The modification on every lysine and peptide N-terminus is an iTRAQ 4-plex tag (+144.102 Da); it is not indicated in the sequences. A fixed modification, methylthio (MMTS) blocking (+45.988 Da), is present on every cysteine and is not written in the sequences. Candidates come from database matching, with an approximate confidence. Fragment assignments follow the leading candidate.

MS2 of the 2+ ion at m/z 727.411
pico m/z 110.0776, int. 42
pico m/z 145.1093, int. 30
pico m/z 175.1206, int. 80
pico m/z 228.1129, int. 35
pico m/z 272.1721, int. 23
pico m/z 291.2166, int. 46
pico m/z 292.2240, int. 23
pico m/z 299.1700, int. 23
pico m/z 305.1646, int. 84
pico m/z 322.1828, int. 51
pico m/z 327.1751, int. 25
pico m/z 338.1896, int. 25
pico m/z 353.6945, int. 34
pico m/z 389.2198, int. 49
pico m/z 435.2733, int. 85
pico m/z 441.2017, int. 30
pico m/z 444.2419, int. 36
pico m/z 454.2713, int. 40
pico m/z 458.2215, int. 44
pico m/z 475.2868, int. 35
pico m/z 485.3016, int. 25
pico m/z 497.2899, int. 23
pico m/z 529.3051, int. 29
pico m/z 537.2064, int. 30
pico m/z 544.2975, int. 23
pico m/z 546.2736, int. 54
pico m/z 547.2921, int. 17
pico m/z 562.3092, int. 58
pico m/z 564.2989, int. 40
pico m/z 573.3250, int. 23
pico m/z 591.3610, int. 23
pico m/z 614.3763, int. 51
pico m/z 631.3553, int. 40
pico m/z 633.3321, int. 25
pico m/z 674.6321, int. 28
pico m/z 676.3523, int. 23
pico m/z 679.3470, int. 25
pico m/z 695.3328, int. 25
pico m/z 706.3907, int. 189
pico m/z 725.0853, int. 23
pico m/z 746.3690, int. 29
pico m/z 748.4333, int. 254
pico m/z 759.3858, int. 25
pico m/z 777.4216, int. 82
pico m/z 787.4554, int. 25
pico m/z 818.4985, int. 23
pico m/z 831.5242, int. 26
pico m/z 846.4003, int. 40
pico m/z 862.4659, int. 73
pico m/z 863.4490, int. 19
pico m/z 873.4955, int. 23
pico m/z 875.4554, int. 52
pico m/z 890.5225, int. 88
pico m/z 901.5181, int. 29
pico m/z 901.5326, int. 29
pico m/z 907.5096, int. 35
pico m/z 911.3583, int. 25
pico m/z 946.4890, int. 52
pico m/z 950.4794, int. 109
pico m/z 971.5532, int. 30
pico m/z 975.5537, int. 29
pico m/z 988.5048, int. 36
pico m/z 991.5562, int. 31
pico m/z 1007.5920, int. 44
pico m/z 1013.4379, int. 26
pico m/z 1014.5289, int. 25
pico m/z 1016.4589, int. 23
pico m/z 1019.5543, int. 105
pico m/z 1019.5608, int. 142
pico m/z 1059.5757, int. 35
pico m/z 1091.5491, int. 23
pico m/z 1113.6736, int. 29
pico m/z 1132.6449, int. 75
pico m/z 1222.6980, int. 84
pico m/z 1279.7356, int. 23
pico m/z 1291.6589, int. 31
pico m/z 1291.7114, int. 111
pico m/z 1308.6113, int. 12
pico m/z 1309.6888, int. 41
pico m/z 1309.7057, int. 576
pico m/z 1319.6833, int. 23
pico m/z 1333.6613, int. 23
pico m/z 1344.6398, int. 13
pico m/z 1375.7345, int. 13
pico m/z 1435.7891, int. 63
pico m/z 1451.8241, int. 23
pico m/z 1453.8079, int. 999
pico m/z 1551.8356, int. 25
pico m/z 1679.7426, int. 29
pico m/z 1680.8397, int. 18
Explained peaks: y(1) (175.1206); y(2) (322.1828); y(3) (435.2733); y(6) (748.4333); y(7) (863.4490); y(8) (950.4794); y(9) (1222.6980); b(3) (591.3610); b(4) (706.3907); b(5) (777.4216); b(5)^2 (389.2198); b(6) (890.5225); b(7) (1019.5608); b(8) (1132.6449); b(9) (1279.7356); y(2)-NH3 (305.1646); y(4)-NH3 (547.2921); b(6)-NH3 (873.4955); b(9)-H2O^2 (631.3553); whole tag (145.1093)
First choice: SKSDALEIFR (very high)
Modified residues: only the fixed ones | Elemental formula: C59[13C]6H108N16[15N]2O19 | Calculated mass: 1452.8180 Da | Explained intensity: 29% | Backbone bonds with an ion: 9 of 9 | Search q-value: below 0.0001 | Species: Acidithiobacillus ferrooxidans

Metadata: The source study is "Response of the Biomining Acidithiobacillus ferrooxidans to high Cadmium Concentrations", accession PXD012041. Origin (species): Acidithiobacillus ferrooxidans ATCC 53993. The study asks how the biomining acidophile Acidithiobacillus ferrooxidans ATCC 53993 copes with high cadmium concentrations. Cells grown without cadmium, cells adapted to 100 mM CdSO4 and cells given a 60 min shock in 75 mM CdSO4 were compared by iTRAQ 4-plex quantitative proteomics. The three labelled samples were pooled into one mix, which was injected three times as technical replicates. The sample: strain: ATCC 53993; material: cells; itraq mix: control (114), adapted to 100 mM CdSO4 (115), 60 min shock in 75 mM CdSO4 (116). Peptides were generated by digestion with trypsin. Note that the instrument was TripleTOF 5600.